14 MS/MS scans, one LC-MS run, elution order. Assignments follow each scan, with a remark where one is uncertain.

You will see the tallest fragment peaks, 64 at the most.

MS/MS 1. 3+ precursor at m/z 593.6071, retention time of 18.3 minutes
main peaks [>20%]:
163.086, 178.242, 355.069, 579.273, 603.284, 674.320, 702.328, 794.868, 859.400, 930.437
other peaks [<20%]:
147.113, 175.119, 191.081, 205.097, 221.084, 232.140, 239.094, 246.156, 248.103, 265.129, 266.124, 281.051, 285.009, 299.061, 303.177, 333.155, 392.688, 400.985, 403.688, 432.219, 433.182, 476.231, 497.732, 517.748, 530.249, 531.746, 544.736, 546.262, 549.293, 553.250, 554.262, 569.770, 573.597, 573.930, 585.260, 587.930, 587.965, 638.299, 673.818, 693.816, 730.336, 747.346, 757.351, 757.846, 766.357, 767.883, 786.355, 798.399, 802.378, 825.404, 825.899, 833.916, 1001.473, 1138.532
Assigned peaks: a1 at 163.09 | y1 at 175.12 | b1 at 191.08 | y2 at 232.14 | b2 at 248.10 | int. GAH at 266.12 | y3 at 303.18 | y8-H2O++ at 392.69 | y4 at 432.22 | b4 at 433.18 | y17+++ at 530.25 | b11-NH3++ at 544.74 | y5 at 546.26 | b11++ at 553.25 | y12++ at 569.77 | prec-NH3+++ at 587.93 | y6 at 603.28 | y13++ at 638.30 | y14++ at 673.82 | y7 at 674.32 | y15-NH3++ at 693.82 | y15++ at 702.33 | y16-H2O++ at 757.35 | y16-NH3++ at 757.85 | y16++ at 766.36 | y17-NH3++ at 786.36 | y17++ at 794.87 | y8 at 802.38 | y9 at 859.40 | y10 at 930.44 | y11 at 1001.47 | y12 at 1138.53
Best candidate: [Carbamyl]-FGQGAHHAAGQAGNEAGR
Match probability: 85%
Alternative assignments: none

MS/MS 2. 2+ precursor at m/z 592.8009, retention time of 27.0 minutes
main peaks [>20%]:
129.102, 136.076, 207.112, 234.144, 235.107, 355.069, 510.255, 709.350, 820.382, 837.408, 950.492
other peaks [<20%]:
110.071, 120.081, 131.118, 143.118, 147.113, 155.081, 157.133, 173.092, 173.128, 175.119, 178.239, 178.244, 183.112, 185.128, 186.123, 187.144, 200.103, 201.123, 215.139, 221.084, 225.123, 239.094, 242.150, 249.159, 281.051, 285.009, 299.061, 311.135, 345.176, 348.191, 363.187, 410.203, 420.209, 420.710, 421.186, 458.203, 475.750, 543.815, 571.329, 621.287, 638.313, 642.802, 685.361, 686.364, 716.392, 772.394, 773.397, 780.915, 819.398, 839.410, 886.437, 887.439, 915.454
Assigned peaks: F immonium at 120.08 | y1-H2O at 129.10 | Y immonium at 136.08 | y1 at 147.11 | int. QA at 200.10 | a2 at 207.11 | y2 at 234.14 | b2 at 235.11 | int. IQ at 242.15 | y3-H2O at 345.18 | b3 at 348.19 | y3 at 363.19 | y7-H2O++ at 410.20 | y8++ at 475.75 | y4 at 510.26 | y5-NH3 at 621.29 | y5 at 638.31 | y6 at 709.35 | y7-H2O at 819.40 | y7-NH3 at 820.38 | y7 at 837.41 | y8 at 950.49
Best candidate: AYIQAQFESK
Match probability: 99%
Alternative assignments: none

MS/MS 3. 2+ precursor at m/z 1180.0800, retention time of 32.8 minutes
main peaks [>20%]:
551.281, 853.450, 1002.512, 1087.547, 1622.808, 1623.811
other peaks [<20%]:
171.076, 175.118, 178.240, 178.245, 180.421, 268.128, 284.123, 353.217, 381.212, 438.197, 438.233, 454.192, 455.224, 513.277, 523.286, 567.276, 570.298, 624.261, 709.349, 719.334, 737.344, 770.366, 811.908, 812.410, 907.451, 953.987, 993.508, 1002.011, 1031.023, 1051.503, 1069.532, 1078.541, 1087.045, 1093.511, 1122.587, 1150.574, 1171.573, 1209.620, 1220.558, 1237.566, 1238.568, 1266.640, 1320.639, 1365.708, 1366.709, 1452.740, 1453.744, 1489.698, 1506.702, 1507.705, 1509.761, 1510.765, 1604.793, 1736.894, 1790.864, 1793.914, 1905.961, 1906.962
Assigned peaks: y1 at 175.12 | int. P[Oxidation]GP at 268.13 | int. PP[Oxidation]GL at 381.21 | int. P[Oxidation]GPP[Oxidation]G at 438.20 | int. P[Oxidation]GIGP at 438.23 | b5 at 454.19 | y5 at 513.28 | int. P[Oxidation]GPP[Oxidation]GL at 551.28 | y6 at 570.30 | b7 at 624.26 | a8 at 709.35 | b8-H2O at 719.33 | b8 at 737.34 | y18++ at 811.91 | y9 at 853.45 | y22++ at 1002.01 | y24-NH3++ at 1078.54 | y24++ at 1087.05 | b12 at 1093.51 | y12 at 1122.59 | prec-NH3++ at 1171.57 | y13 at 1209.62 | b14 at 1237.57 | y14 at 1266.64 | y15 at 1365.71 | y15 M+1 at 1366.71 | y16 at 1452.74 | y16 M+1 at 1453.74 | b17 at 1506.70 | b17 M+1 at 1507.71 | y17 at 1509.76 | y17 M+1 at 1510.77 | y18-H2O at 1604.79 | y18 at 1622.81 | y18 M+1 at 1623.81 | y21 at 1905.96
Best candidate: GEP[Oxidation]GPP[Oxidation]GLP[Oxidation]GSVGSP[Oxidation]GVP[Oxidation]GIGPP[Oxidation]GAR
Match probability: 70%
Alternative assignments: none

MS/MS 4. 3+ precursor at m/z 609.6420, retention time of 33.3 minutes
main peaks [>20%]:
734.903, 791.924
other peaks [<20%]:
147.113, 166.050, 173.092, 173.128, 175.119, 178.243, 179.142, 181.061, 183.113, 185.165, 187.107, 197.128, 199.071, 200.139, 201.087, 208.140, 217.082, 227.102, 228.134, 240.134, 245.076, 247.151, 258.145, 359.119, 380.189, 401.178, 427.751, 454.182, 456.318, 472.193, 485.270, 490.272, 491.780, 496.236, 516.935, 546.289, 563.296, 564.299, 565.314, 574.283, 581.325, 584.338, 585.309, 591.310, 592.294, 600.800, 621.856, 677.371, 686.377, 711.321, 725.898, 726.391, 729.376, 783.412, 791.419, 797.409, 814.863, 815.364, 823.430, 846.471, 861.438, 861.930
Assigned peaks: y1 at 175.12 | a2 at 217.08 | int. PE at 227.10 | b2 at 245.08 | b3 at 359.12 | y7++ at 427.75 | y12+++ at 490.27 | y8++ at 491.78 | y9++ at 565.31 | y5 at 585.31 | y10++ at 621.86 | y11-H2O++ at 677.37 | y11++ at 686.38 | y12-H2O++ at 725.90 | y12-NH3++ at 726.39 | y12++ at 734.90 | y13-NH3++ at 783.41 | y13++ at 791.92
Best candidate: DENPELFQLRPAQNR
Match probability: 99%
Alternative assignments: none

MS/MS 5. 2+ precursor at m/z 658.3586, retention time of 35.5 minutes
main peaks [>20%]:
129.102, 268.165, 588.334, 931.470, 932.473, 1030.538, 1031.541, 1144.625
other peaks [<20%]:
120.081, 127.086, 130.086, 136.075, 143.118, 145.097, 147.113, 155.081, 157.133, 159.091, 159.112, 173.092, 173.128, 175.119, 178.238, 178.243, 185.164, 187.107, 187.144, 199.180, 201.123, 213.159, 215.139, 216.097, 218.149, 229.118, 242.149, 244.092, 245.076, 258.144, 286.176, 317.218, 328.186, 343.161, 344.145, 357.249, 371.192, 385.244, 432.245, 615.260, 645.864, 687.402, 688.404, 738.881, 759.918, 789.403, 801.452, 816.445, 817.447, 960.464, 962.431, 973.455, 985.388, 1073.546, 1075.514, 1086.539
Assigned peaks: y1-H2O at 129.10 | y1-NH3 at 130.09 | a2 at 145.10 | y1 at 147.11 | b2-H2O at 155.08 | b2 at 173.09 | y2-NH3 at 201.12 | y2 at 218.15 | b3-H2O at 268.17 | b3 at 286.18 | y3 at 317.22 | int. LVD at 328.19 | int. VDE at 344.15 | a4 at 357.25 | int. VGVD at 371.19 | b4 at 385.24 | y4 at 432.25 | y6 at 588.33 | y7 at 687.40 | y8 at 816.45 | y9 at 931.47 | y10 at 1030.54
Best candidate: ATLVDEVGVDVAK
Match probability: 99%
Alternative assignments: none

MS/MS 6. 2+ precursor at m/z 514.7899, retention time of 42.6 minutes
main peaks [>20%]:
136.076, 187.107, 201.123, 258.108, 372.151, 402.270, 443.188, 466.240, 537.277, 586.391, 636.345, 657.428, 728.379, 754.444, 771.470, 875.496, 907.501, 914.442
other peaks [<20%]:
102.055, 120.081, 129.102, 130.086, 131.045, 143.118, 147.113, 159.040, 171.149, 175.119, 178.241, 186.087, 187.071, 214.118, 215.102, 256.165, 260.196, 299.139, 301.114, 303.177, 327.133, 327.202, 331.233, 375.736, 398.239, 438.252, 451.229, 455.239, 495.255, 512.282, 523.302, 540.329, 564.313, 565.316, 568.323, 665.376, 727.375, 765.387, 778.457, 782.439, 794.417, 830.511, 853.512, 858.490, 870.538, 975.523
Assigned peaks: y1-H2O at 129.10 | y1-NH3 at 130.09 | a1 at 131.05 | y1 at 147.11 | b1 at 159.04 | int. AAI at 256.17 | b2 at 258.11 | y2 at 260.20 | int. AAIA at 327.20 | y3 at 331.23 | b3 at 372.15 | y4 at 402.27 | b4 at 443.19 | y6 at 586.39 | y7 at 657.43 | y8-NH3 at 754.44 | y8 at 771.47 | y9-NH3 at 853.51 | y9 at 870.54
Best candidate: [Carbamyl]-DVNAAIAAIK
Match probability: 90%
Alternative assignments: none

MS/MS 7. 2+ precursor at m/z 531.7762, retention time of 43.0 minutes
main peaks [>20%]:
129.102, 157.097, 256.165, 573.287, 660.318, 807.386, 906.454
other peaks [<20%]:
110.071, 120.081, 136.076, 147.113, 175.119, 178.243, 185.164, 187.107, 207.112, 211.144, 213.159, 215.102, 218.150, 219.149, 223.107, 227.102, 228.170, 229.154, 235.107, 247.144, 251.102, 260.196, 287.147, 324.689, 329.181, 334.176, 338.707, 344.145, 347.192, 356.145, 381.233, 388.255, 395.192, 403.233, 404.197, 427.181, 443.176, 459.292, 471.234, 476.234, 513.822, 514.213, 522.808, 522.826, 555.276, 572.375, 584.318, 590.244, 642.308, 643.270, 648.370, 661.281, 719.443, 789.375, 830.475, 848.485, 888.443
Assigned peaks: F immonium at 120.08 | a1 at 129.10 | y1 at 147.11 | b1 at 157.10 | int. FS-CO at 207.11 | y2 at 218.15 | int. VF-CO at 219.15 | int. PE at 227.10 | a2 at 228.17 | int. FS at 235.11 | int. VF at 247.14 | b2 at 256.17 | y5++ at 287.15 | y3-H2O at 329.18 | int. VFS at 334.18 | y3 at 347.19 | int. PEE at 356.15 | y7-H2O++ at 395.19 | b3 at 403.23 | y7++ at 404.20 | int. PEEA at 427.18 | int. SPEE at 443.18 | y4 at 476.23 | y5-H2O at 555.28 | y5 at 573.29 | y6-H2O at 642.31 | y6 at 660.32 | y7-H2O at 789.38 | y7 at 807.39 | y8-H2O at 888.44 | y8 at 906.45
Best candidate: [Carbamyl]-IVFSPEEAK
Match probability: 85%
Alternative assignments: none

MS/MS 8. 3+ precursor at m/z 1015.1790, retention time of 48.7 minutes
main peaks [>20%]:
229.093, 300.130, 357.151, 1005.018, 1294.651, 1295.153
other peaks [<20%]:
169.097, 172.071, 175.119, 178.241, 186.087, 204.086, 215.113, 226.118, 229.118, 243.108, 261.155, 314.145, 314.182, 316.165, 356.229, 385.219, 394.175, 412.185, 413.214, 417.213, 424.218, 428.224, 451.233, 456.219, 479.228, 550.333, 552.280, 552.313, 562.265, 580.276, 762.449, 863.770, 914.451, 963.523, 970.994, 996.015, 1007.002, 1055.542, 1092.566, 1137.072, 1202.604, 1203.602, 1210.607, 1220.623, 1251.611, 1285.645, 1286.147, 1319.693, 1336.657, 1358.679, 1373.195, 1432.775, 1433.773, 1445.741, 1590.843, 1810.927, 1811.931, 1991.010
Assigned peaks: int. PA at 169.10 | b2 at 172.07 | int. GGA at 186.09 | b3 at 229.09 | int. GGAG at 243.11 | y2 at 261.16 | b4 at 300.13 | int. PAF at 316.17 | b5 at 357.15 | int. FYT-H2O at 394.18 | int. FYT at 412.19 | y3 at 424.22 | a6 at 428.22 | b6 at 456.22 | int. PAFY at 479.23 | y4 at 552.31 | int. PAFYT at 580.28 | y6 at 762.45 | y9 at 963.52 | y19-H2O++ at 996.02 | y19++ at 1005.02 | y20++ at 1055.54 | y10 at 1092.57 | y21++ at 1137.07 | y11-H2O at 1202.60 | y11-NH3 at 1203.60 | y22++ at 1210.61 | y11 at 1220.62 | y24-H2O++ at 1285.65 | y24-NH3++ at 1286.15 | y24++ at 1294.65 | y24++ M+1 at 1295.15 | y12 at 1319.69 | y13 at 1432.78 | y13 M+1 at 1433.77 | y15 at 1590.84 | y17 at 1810.93 | y17 M+1 at 1811.93 | y19-H2O at 1991.01
Best candidate: [Carbamyl]-AGGAGVPAFYTPTGYGTLVQEGGSPIKYNK
Match probability: 90%
Alternative assignments: none

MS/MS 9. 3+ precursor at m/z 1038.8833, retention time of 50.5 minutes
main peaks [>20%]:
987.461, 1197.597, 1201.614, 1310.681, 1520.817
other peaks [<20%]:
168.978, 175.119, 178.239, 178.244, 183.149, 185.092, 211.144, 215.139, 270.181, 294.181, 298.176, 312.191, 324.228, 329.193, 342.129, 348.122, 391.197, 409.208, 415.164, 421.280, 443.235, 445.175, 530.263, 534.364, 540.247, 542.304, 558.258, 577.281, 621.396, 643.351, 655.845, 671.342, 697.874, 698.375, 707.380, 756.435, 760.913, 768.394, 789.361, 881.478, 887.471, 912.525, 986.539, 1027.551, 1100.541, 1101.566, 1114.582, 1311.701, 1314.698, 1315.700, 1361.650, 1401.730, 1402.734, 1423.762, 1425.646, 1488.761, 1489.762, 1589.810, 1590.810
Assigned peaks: y1 at 175.12 | int. GVL at 270.18 | int. PLT-H2O at 294.18 | int. PLT at 312.19 | y3 at 329.19 | y4 at 443.24 | y5 at 542.30 | y6 at 643.35 | b12-H2O++ at 697.87 | y7 at 756.44 | b7 at 887.47 | y9 at 912.53 | b8 at 986.54 | y10 at 1027.55 | b9 at 1101.57 | y11 at 1114.58 | y12 at 1201.61 | b11 at 1311.70 | y13 at 1314.70 | y13 M+1 at 1315.70 | y14 at 1401.73 | y14 M+1 at 1402.73 | y15 at 1488.76 | y15 M+1 at 1489.76 | y16 at 1589.81 | y16 M+1 at 1590.81
Best candidate: K[Carbamyl]YRIPADVDPLTITSSLSSDGVLTVNGPR
Match probability: 70%
Alternative assignments: [Carbamyl]-KYRIPADVDPLTITSSLSSDGVLTVNGPR, 15%
Localization is not certain.

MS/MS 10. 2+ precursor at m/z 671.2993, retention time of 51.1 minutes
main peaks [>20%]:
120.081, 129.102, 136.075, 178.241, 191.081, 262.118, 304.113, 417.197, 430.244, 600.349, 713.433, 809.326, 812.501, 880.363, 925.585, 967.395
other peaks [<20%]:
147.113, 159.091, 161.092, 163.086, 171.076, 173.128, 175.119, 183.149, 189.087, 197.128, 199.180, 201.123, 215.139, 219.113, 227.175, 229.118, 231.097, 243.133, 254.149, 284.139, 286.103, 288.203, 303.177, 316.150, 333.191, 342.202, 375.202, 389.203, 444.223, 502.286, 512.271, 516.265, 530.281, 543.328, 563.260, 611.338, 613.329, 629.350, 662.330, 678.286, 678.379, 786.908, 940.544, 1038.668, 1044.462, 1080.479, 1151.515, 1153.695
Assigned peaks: F immonium at 120.08 | a1 at 163.09 | y1 at 175.12 | b1 at 191.08 | b2 at 262.12 | y2 at 303.18 | b3 at 375.20 | b4-H2O at 444.22 | y4 at 563.26 | y5 at 678.29 | y6 at 809.33 | y7 at 880.36 | y8 at 967.40 | y9 at 1080.48 | y10 at 1151.52
Best candidate: [Carbamyl]-FALSAMDMEQR
Match probability: 85%
Alternative assignments: none

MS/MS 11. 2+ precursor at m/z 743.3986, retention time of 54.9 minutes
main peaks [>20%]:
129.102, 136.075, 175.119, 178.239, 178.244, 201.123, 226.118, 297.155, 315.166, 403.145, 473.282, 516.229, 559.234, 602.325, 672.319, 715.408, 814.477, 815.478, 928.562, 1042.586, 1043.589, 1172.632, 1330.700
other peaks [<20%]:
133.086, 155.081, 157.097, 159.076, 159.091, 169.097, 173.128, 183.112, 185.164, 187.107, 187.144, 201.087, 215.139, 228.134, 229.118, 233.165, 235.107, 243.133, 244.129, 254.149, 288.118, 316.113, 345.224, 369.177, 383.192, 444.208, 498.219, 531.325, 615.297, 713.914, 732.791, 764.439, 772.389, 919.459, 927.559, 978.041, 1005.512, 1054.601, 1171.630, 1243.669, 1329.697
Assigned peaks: a1 at 129.10 | b1 at 157.10 | int. SA at 159.08 | y1 at 175.12 | int. AE at 201.09 | int. DL-CO at 201.12 | int. LE-CO at 215.14 | b2-H2O at 226.12 | int. DL at 229.12 | int. LE at 243.13 | b2 at 244.13 | int. SAE at 288.12 | b3-H2O at 297.16 | b3 at 315.17 | int. AED at 316.11 | y3 at 345.22 | int. SAED at 403.15 | b4 at 444.21 | y5 at 473.28 | b5 at 559.23 | y6 at 602.33 | b6 at 672.32 | y7 at 715.41 | y8 at 814.48 | y9 at 927.56 | y10 at 1042.59 | y11 at 1171.63 | y13 at 1329.70
Best candidate: [Carbamyl]-LSAEDLVLEGAGLR
Match probability: 90%
Alternative assignments: none

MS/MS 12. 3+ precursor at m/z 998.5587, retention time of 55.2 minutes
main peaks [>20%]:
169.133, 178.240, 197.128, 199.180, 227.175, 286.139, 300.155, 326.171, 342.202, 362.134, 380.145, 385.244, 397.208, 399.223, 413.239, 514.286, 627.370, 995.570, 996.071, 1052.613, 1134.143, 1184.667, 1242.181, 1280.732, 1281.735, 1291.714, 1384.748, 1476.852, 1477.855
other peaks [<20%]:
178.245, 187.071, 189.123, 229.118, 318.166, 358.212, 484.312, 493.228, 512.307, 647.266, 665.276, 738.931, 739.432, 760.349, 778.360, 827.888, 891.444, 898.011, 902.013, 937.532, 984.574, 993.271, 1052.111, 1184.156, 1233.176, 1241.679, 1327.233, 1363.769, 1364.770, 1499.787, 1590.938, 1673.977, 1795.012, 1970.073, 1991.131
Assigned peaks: y2 at 189.12 | a2 at 199.18 | b2 at 227.18 | int. DAV at 286.14 | y3-H2O at 300.16 | y3 at 318.17 | int. PVE at 326.17 | b3 at 342.20 | int. PFL at 358.21 | int. DTY-H2O at 362.13 | int. DTY at 380.15 | a4 at 385.24 | int. PVEA at 397.21 | y4-H2O at 399.22 | b4 at 413.24 | a5 at 484.31 | int. DTYI at 493.23 | b5 at 512.31 | y5 at 514.29 | y6 at 627.37 | b8 at 891.44 | y9 at 984.57 | y18++ at 995.57 | y19++ at 1052.11 | y19++ M+1 at 1052.61 | b21++ at 1184.16 | b21++ M+1 at 1184.67 | y22-NH3++ at 1233.18 | y22++ at 1241.68
Best candidate: LLDAVDTYIPVPARDLEKPFLLPVEAV
Match probability: 90%
Alternative assignments: none

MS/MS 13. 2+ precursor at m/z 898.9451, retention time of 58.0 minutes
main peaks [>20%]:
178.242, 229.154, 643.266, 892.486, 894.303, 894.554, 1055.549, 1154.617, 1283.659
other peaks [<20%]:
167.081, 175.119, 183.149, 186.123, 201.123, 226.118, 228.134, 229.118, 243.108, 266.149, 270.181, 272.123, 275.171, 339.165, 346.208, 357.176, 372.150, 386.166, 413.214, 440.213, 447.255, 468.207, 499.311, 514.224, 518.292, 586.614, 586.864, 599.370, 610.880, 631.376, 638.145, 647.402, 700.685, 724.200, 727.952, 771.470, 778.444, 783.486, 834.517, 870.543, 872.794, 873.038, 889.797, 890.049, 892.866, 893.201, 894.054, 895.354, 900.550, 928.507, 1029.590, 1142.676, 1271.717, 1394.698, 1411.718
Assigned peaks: y2-NH3 at 201.12 | b2 at 272.12 | y3 at 275.17 | int. QEV-H2O at 339.17 | y4 at 346.21 | int. QEV at 357.18 | int. NQE at 372.15 | b3 at 386.17 | y5 at 447.26 | b4 at 514.22 | y6 at 518.29 | y7 at 631.38 | b5 at 643.27 | y8 at 778.44 | y9 at 892.49 | y10 at 1055.55 | y11 at 1154.62 | y12 at 1283.66 | y13-NH3 at 1394.70 | y13 at 1411.72
Best candidate: [Carbamyl]-DINQEVYNFLATAGAK
Match probability: 85%
Alternative assignments: none

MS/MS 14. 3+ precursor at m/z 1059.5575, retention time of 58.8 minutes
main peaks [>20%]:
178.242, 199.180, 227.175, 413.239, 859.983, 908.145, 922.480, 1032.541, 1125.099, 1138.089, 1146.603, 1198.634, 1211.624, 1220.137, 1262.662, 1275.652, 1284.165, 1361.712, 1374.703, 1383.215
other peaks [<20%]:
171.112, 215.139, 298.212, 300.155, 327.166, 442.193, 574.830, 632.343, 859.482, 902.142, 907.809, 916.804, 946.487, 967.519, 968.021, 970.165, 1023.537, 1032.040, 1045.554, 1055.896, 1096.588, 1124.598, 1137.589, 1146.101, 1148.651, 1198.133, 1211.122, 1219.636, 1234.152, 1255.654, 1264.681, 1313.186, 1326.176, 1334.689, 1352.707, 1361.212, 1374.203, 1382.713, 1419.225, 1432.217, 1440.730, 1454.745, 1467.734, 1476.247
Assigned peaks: a2 at 199.18 | b2 at 227.18 | b3 at 298.21 | int. LAD at 300.16 | int. PTGA at 327.17 | b4 at 413.24 | y10++ at 574.83 | y11++ at 632.34 | y15++ at 859.48 | y15++ M+1 at 859.98 | y17++ at 967.52 | y17++ M+1 at 968.02 | y18++ at 1032.04 | y18++ M+1 at 1032.54 | y20-NH3++ at 1137.59 | y20-NH3++ M+1 at 1138.09 | y20++ at 1146.10 | y20++ M+1 at 1146.60 | y10 at 1148.65 | y21-NH3++ at 1211.12 | y21++ at 1219.64 | b24-H2O++ at 1255.65 | y25-NH3++ at 1374.20 | y25++ at 1382.71
Best candidate: LLADPTGAFGK[Carbamyl]ETDLLLDDSLVSIFGNRR
Match probability: 35%
Alternative assignments: none

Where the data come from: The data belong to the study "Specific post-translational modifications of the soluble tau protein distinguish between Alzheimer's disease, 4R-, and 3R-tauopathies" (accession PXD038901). The sample was prepared from Homo sapiens. Experimental condition: material: post mortem brain cortex. The protease used was trypsin. Peptides were fragmented with HCD and the spectra were recorded on Orbitrap Fusion Lumos.